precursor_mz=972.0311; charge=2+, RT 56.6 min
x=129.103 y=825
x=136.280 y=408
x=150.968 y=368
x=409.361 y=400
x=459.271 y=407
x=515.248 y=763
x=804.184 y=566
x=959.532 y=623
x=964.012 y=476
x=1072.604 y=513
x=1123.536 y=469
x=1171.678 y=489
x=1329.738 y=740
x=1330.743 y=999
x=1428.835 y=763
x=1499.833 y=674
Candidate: DAEKAVSAVLSAIEEALAR (0.90)
Modifications: none; Chemical formula: C83H143N23O30; Calculated monoisotopic mass: 1942.0371 Da; Share of listed intensity explained: 51%; Bonds covered: 6 of 18; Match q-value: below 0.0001; Order not fixed by the main ion series: D1-K4, S7-A8, S11-R19
Peak assignments:
x=129.103 y=825 [?]
x=136.280 y=408 [?]
x=150.968 y=368 [?]
x=409.361 y=400 [?]
x=459.271 y=407 [?]
x=515.248 y=763 [b5+]
x=804.184 y=566 [?]
x=959.532 y=623 [y9+]
x=964.012 y=476 [?]
x=1072.604 y=513 [y10+]
x=1123.536 y=469 [?]
x=1171.678 y=489 [y11+]
x=1329.738 y=740 [y13+]
x=1330.743 y=999 [y13+ isotope]
x=1428.835 y=763 [?]
x=1499.833 y=674 [y15+]

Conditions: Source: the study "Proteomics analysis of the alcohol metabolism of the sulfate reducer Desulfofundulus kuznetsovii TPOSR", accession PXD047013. The material is from Desulfofundulus sp. TPOSR. Sample details: strain: TPOSR (DSM 110707); genome: GCF_011393055.1; material: cells; treatment: lactate (20 mM) as electron donor; time: mid-exponential phase. Digestion protease: trypsin. Instrument used: Orbitrap Exploris 480. Fragmentation used: HCD.